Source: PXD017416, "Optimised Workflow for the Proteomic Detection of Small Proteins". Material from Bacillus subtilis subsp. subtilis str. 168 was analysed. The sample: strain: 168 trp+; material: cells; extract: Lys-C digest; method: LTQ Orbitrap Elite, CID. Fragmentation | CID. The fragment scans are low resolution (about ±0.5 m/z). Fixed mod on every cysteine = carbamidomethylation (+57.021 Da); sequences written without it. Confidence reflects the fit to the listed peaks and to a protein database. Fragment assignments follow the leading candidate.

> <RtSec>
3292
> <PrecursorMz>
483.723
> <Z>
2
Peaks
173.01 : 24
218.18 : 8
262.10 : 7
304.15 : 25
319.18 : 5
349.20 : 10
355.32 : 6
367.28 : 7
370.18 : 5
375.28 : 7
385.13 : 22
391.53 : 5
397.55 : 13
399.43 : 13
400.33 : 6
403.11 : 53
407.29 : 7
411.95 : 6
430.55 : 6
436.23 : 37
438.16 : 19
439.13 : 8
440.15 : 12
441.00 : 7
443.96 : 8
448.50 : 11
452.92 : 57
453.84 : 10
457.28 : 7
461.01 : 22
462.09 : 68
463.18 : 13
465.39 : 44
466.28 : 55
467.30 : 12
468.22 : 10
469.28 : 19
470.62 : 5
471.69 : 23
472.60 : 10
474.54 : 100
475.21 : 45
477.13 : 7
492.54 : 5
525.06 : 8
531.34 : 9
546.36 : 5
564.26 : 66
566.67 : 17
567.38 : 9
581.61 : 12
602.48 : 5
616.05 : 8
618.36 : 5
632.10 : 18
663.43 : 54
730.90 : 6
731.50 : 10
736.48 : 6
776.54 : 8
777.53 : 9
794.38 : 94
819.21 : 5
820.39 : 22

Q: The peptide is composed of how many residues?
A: 8 residues long.

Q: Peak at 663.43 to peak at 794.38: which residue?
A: Observed difference: 130.95. Matching residue: methionine (M). Residue mass: 131.04.

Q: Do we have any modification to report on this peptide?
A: Yes, the peptide bears carbamylation on the N-terminus.

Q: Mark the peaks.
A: 218.18: y2 +AK; 349.20: y3 +M; 436.23: y4 +S; 564.26: y5 +Q; 663.43: y6 +V; 794.38: y7 +M; 173.01: b1 +[+43.0058]-E; 304.15: b2 +M; 403.11: b3 +V; 531.34: b4 +Q; 618.36: b5 +S; 820.39: b7 +MA; 546.36: y5-H2O; 385.13: b3-H2O; 375.28: a3; 474.54: prec-H2O²⁺

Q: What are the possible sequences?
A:
- [+43.0058]-EMVQSMAK [fairly confident, 90%]

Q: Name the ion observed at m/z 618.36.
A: Peak m/z 618.36 -> b5: the first 5 residues (EMVQS), charge 1+.

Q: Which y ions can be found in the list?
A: y2, y3, y4, y5, y6 and y7.

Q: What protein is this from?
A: Bifunctional malic/malolactic enzyme (ytsJ, O34962), residues 270 to 277.